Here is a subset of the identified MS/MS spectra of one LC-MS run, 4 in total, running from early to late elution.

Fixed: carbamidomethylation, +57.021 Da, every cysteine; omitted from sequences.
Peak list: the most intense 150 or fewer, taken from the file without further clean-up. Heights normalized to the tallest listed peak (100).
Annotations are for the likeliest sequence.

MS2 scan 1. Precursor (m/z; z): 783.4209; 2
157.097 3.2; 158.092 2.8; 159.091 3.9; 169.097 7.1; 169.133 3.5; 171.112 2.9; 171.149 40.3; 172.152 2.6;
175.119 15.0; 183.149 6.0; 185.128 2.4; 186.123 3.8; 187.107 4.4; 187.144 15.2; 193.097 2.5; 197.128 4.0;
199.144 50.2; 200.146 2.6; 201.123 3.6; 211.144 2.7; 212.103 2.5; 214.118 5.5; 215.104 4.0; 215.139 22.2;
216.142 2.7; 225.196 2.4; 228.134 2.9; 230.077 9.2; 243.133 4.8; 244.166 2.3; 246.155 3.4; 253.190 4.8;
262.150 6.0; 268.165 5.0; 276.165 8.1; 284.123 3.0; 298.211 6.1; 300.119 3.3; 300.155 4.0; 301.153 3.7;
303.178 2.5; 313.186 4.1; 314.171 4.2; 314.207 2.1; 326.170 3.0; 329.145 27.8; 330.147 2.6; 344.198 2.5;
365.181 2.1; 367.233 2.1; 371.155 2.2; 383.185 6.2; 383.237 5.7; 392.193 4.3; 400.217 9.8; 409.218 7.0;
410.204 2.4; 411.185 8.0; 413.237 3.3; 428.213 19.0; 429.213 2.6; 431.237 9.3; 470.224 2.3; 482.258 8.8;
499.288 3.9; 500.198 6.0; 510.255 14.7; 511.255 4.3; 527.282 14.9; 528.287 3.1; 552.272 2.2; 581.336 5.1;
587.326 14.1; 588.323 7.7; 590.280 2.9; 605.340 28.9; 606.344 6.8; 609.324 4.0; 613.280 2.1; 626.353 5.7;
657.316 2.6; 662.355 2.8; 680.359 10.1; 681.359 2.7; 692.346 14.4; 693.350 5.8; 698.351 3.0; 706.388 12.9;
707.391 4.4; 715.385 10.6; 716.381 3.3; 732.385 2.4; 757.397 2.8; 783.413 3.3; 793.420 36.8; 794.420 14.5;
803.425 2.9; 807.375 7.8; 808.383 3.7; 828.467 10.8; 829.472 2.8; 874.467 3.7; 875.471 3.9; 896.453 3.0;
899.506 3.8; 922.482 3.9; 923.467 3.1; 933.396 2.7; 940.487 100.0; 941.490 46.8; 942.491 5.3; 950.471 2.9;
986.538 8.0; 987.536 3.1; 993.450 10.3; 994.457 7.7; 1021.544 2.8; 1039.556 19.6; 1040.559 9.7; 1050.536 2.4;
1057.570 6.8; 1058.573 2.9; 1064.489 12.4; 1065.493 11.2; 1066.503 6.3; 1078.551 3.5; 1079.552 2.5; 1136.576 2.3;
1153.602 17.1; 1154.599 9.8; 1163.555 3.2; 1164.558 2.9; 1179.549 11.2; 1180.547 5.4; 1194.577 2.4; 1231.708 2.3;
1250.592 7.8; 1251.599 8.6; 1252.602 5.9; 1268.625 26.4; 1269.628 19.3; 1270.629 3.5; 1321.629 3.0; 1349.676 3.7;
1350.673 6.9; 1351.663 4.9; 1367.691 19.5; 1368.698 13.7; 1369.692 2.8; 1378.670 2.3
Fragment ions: y1 +R = 175.12, y2 +S = 262.15, y3 +F = 409.22, y5 +PV = 605.34, y6 +T = 706.39, y7 +S = 793.42, y8 +F = 940.49, y9 +V = 1039.56, y10 +N = 1153.60, y11 +D = 1268.63, y12 +V = 1367.69, b2 +VV = 199.14, b3 +V = 298.21, b4 +D = 413.24, b5 +N = 527.28, b6 +V = 626.35, y1-NH3 = 158.09, y3-NH3 = 392.19, y5-H2O = 587.33, y8-H2O = 922.48, y8-NH3 = 923.47, y9-H2O = 1021.54, y10-NH3 = 1136.58, y11-NH3 = 1251.60, y12-H2O = 1349.68, y12-NH3 = 1350.67, b5-NH3 = 510.26, b6-NH3 = 609.32, a2 = 171.15, a5 = 499.29, PV-CO internal = 169.13, NV-CO internal = 186.12, VD-CO internal = 187.11, PV internal = 197.13, NV internal = 214.12, VD internal = 215.10, DN internal = 230.08, VVD internal = 314.17, VDN internal = 329.15, PVF internal = 344.20, VVDN internal = 428.21, a2 isotope = 172.15, b2 isotope = 200.15, VDN internal isotope = 330.15, VVDN internal isotope = 429.21, b5-NH3 isotope = 511.26, b5 isotope = 528.29, y5 isotope = 606.34, y6 isotope = 707.39, y7 isotope = 794.42, y8 isotope = 941.49, y8 2nd isotope = 942.49, y9 isotope = 1040.56, y10 isotope = 1154.60, y11-NH3 isotope = 1252.60, y11 isotope = 1269.63, y11 2nd isotope = 1270.63, y12 isotope = 1368.70, y12 2nd isotope = 1369.69
Best match: VVVDNVFSTPVFSR (prob. 0.99)
Formula: C72H112N18O21 | Monoisotopic mass: 1564.8249 Da
Probably mixed in: KPEDPIPSDAEIASALQGVGQAR, charge 3, m/z 783.74; its peaks: y2 = 246.16, y4 = 431.24, b4 = 470.22, b6 = 680.36, y7 = 715.39, y8 = 828.47, y9 = 899.51, y10 = 986.54, y11 = 1057.57, b11 = 1179.55

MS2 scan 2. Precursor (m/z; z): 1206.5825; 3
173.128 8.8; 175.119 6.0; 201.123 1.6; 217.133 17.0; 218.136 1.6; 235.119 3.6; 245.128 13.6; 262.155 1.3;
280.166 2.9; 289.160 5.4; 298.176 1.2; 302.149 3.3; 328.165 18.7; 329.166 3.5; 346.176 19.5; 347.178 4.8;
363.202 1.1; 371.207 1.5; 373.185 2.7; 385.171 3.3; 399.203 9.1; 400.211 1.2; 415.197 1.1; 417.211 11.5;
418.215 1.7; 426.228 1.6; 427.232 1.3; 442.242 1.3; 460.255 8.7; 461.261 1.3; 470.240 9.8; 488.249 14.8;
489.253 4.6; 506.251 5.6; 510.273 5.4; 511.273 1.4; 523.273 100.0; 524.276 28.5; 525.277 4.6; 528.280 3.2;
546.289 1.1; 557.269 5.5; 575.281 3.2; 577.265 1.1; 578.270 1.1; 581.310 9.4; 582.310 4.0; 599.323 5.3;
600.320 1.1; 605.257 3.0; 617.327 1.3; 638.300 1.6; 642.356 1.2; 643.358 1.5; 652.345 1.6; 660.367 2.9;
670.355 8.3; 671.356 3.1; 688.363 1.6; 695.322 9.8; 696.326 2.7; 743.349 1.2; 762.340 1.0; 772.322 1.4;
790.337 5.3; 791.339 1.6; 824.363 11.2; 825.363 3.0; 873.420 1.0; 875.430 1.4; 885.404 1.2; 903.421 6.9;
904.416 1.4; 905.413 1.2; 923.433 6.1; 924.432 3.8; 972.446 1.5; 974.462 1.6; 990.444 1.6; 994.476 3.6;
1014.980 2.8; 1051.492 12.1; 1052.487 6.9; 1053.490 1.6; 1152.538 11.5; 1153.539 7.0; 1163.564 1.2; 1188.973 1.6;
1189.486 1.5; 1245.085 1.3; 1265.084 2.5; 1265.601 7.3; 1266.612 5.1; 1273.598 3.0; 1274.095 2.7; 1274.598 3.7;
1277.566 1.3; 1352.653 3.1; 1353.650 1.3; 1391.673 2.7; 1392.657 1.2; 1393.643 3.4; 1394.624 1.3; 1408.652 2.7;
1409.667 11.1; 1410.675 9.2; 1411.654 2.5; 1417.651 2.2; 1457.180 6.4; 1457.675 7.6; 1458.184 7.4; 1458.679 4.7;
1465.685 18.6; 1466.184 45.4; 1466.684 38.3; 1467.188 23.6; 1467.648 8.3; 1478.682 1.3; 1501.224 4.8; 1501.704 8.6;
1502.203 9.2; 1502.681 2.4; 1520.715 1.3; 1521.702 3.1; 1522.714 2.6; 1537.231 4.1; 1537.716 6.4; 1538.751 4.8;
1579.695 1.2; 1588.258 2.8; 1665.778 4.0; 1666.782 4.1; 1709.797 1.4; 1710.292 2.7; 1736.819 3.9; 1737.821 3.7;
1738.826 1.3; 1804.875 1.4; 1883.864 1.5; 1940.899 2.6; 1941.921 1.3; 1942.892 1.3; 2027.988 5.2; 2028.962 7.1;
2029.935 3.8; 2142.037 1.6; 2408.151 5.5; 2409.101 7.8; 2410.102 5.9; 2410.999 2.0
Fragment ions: y1 +R = 175.12, y2 +N = 289.16, y3 +H = 426.23, y4 +P = 523.27, y5 +D = 638.30, y6 +G = 695.32, y7 +E = 824.36, y8 +V = 923.43, y9 +A = 994.48, y10 +G = 1051.49, y11 +T = 1152.54, y12 +L = 1265.60, y13 +S = 1352.65, y14 +G = 1409.67, y16 +QQ = 1665.78, y17 +A = 1736.82, y18 +F = 1883.86, y19 +G = 1940.90, y20 +S = 2027.99, y24²⁺ = 1163.56, y25²⁺ +Y = 1245.09, y26²⁺ +G = 1273.60, y30²⁺ = 1465.69, y31²⁺ +A = 1501.22, b2 +SL = 201.12, b3 +P = 298.18, b5 +FT = 546.29, b6 +A = 617.33, b7 +A = 688.36, y4-NH3 = 506.25, y14-H2O = 1391.67, y14-NH3 = 1392.66, y15-NH3 = 1520.72, y26-NH3²⁺ = 1265.08, y29-NH3²⁺ = 1408.65, y30-NH3²⁺ = 1457.18, b3-H2O = 280.17, b5-H2O = 528.28, b6-H2O = 599.32, b7-H2O = 670.36, a2 = 173.13, a7 = 660.37, PF-CO internal = 217.13, PH internal = 235.12, PF internal = 245.13, PFT-H2O internal = 328.17, PFT internal = 346.18, PGTE internal = 385.17, PFTA internal = 417.21, PFTAA internal = 488.25, PGTEGY internal = 605.26, PF-CO internal isotope = 218.14, PFT-H2O internal isotope = 329.17, PFT internal isotope = 347.18, PFTA internal isotope = 418.22, PFTAA internal isotope = 489.25, y4 isotope = 524.28, y4 2nd isotope = 525.28, b7-H2O isotope = 671.36, y6 isotope = 696.33, y7 isotope = 825.36, y8 isotope = 924.43, y10 isotope = 1052.49, y10 2nd isotope = 1053.49, y11 isotope = 1153.54, y12 isotope = 1266.61, y26²⁺ isotope = 1274.10, y26²⁺ 2nd isotope = 1274.60, y13 isotope = 1353.65, y14 isotope = 1410.68, y30-NH3²⁺ isotope = 1457.68, y30-NH3²⁺ 2nd isotope = 1458.18, y30-NH3²⁺ 3rd isotope = 1458.68, y30²⁺ isotope = 1466.18, y30²⁺ 2nd isotope = 1466.68, y30²⁺ 3rd isotope = 1467.19, y16 isotope = 1666.78, y17 isotope = 1737.82, y17 2nd isotope = 1738.83
Best match: SLPFTAAPGTEGYGGAISGFAQQGSLTGAVEGDPHNR (prob. 0.99)
Formula: C157H237N45O54 | Monoisotopic mass: 3616.7183 Da

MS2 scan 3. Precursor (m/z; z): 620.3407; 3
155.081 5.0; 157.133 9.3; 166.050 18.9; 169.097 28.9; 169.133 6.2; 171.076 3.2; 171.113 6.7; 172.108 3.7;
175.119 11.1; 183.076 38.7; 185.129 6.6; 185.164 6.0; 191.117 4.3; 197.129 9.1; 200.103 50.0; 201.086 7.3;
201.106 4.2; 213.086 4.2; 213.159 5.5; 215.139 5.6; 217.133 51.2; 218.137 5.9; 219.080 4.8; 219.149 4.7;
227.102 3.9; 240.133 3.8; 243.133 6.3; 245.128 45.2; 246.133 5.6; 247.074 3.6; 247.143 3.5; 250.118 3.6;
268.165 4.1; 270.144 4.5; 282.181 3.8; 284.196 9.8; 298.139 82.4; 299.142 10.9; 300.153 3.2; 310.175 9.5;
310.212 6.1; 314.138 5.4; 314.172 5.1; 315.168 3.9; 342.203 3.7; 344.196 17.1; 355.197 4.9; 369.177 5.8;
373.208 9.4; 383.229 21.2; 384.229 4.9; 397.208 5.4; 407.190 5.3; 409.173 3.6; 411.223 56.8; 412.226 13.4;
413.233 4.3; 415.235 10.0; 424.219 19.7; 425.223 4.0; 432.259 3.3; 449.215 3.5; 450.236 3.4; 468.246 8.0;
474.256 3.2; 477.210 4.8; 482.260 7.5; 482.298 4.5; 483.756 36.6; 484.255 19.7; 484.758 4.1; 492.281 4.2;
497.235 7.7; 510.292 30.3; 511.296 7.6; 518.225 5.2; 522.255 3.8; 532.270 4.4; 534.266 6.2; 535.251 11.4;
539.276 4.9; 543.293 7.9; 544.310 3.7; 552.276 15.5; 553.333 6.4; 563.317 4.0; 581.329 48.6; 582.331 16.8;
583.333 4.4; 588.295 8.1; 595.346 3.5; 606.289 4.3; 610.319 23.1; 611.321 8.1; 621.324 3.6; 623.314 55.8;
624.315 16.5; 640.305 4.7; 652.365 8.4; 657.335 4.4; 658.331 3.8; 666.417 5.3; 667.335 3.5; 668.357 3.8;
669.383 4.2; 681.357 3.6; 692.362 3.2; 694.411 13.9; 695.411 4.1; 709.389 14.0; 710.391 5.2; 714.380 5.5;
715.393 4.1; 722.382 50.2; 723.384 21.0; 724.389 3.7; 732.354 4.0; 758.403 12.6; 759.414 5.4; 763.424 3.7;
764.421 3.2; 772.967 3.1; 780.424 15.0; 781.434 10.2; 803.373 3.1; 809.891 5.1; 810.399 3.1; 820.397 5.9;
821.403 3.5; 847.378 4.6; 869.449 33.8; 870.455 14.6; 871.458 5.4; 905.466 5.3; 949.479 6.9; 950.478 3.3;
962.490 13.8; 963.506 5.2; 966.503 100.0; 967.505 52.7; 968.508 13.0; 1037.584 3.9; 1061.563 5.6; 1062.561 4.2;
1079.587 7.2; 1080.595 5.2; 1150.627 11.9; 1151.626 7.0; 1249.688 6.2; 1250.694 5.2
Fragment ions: y2 +YK = 310.18, y3 +N = 424.22, y4 +Q = 552.28, y5 +A = 623.31, y6 +V = 722.38, y7 +F = 869.45, y8 +P = 966.50, y8²⁺ = 483.76, y9 +L = 1079.59, y10 +A = 1150.63, y11 +V = 1249.69, b2 +AQ = 200.10, b5 +PAE = 497.24, b6 +I = 610.32, b7 +V = 709.39, b8 +A = 780.42, y3-NH3 = 407.19, y4-H2O = 534.27, y4-NH3 = 535.25, y5-NH3 = 606.29, y8-NH3 = 949.48, b2-NH3 = 183.08, b7-NH3 = 692.36, a2 = 172.11, ALP internal = 282.18, IVA internal = 284.20, PAE internal = 298.14, AEI internal = 314.17, EIV internal = 342.20, PFV internal = 344.20, PAEI internal = 411.22, PFVA internal = 415.24, AQNY internal = 477.21, PAEIV internal = 510.29, PFVAQ internal = 543.29, PAEIVA internal = 581.33, PFVAQN internal = 657.34, b2 isotope = 201.11, PAE internal isotope = 299.14, PAEI internal isotope = 412.23, PAEI internal 2nd isotope = 413.23, y3 isotope = 425.22, y8²⁺ isotope = 484.26, y8²⁺ 2nd isotope = 484.76, PAEIV internal isotope = 511.30, PAEIVA internal isotope = 582.33, PAEIVA internal 2nd isotope = 583.33, b6 isotope = 611.32, y5 isotope = 624.32, b7 isotope = 710.39, y6 isotope = 723.38, y6 2nd isotope = 724.39, b8 isotope = 781.43, y7 isotope = 870.46, y7 2nd isotope = 871.46, y8-NH3 isotope = 950.48, y8 isotope = 967.51, y8 2nd isotope = 968.51, y9 isotope = 1080.60, y10 isotope = 1151.63, y11 isotope = 1250.69
Best match: AQPAEIVALPFVAQNYK (prob. 0.99)
Formula: C87H135N21O24 | Monoisotopic mass: 1857.9989 Da

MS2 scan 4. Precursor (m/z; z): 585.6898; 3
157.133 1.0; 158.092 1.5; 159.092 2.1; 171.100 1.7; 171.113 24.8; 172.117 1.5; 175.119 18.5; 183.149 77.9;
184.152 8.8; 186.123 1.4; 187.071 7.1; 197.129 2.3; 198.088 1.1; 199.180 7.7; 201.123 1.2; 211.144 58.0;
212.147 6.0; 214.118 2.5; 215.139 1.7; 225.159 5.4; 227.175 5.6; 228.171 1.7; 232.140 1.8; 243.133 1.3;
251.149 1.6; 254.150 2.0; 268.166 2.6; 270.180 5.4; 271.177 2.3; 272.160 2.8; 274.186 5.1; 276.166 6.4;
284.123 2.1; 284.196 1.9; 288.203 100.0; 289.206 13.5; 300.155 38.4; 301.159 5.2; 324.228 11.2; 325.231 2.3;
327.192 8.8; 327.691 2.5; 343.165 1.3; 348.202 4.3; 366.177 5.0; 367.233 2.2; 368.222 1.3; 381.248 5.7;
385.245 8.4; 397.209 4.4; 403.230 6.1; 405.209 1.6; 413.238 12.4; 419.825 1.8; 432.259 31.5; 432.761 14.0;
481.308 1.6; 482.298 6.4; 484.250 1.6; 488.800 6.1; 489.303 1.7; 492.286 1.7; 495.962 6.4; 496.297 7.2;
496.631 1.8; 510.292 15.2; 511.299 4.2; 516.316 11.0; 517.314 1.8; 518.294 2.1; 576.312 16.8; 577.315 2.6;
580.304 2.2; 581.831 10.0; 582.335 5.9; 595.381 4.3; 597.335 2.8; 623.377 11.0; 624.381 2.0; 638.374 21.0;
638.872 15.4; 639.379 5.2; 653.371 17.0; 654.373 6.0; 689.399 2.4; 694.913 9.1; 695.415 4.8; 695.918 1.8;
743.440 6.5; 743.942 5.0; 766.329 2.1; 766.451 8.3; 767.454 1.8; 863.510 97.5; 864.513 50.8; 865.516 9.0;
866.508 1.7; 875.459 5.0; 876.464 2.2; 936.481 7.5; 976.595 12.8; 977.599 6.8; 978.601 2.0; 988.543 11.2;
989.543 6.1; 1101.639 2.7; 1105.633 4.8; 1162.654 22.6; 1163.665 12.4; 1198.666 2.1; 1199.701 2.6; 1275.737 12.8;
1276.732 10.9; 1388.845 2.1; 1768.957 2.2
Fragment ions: y1 +R = 175.12, y2 +I = 288.20, y3 +D = 403.23, y4 +L = 516.32, y5 +H = 653.37, y5²⁺ = 327.19, y6 +L = 766.45, y7 +P = 863.51, y7²⁺ = 432.26, y8 +I = 976.60, y8²⁺ = 488.80, y9 +E = 1105.63, y10 +G = 1162.65, y10²⁺ = 581.83, y11 +L = 1275.74, y11²⁺ = 638.37, y12²⁺ +L = 694.91, y13²⁺ +P = 743.44, y13³⁺ = 495.96, b2 +LG = 171.11, b3 +V = 270.18, b4 +P = 367.23, y1-NH3 = 158.09, y2-NH3 = 271.18, PL-CO internal = 183.15, GE internal = 187.07, VP internal = 197.13, LL-CO internal = 199.18, PL internal = 211.14, EI-CO internal = 215.14, LL internal = 227.18, EI internal = 243.13, LH internal = 251.15, GVP internal = 254.15, LLG internal = 284.20, LGE internal = 300.16, PLL internal = 324.23, PLH internal = 348.20, HLD internal = 366.18, PLLG internal = 381.25, GEIP internal = 397.21, LLGE internal = 413.24, PLLGE internal = 510.29, PLHLD internal = 576.31, PLLGEI internal = 623.38, PLHLDI internal = 689.40, b2 isotope = 172.12, PL-CO internal isotope = 184.15, PL internal isotope = 212.15, y2 isotope = 289.21, LGE internal isotope = 301.16, PLL internal isotope = 325.23, y5²⁺ isotope = 327.69, y7²⁺ isotope = 432.76, y8²⁺ isotope = 489.30, y13³⁺ isotope = 496.30, y13³⁺ 2nd isotope = 496.63, PLLGE internal isotope = 511.30, y4 isotope = 517.31, PLHLD internal isotope = 577.32, y10²⁺ isotope = 582.34, PLLGEI internal isotope = 624.38, y11²⁺ isotope = 638.87, y11²⁺ 2nd isotope = 639.38, y5 isotope = 654.37, y12²⁺ isotope = 695.42, y12²⁺ 2nd isotope = 695.92, y13²⁺ isotope = 743.94, y6 isotope = 767.45, y7 isotope = 864.51, y7 2nd isotope = 865.52, y8 isotope = 977.60, y8 2nd isotope = 978.60, y10 isotope = 1163.67, y11 isotope = 1276.73
Best match: LGVPLLGEIPLHLDIR (prob. 0.99)
Formula: C82H139N21O21 | Monoisotopic mass: 1754.0454 Da

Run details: The study covers Alteromonas macleodii and Ruegeria pomeroyi DSS-3. Sample conditions: strain: DSS-3; material: cells; medium: acetate. Digestion: trypsin. Source instrument: Orbitrap Fusion.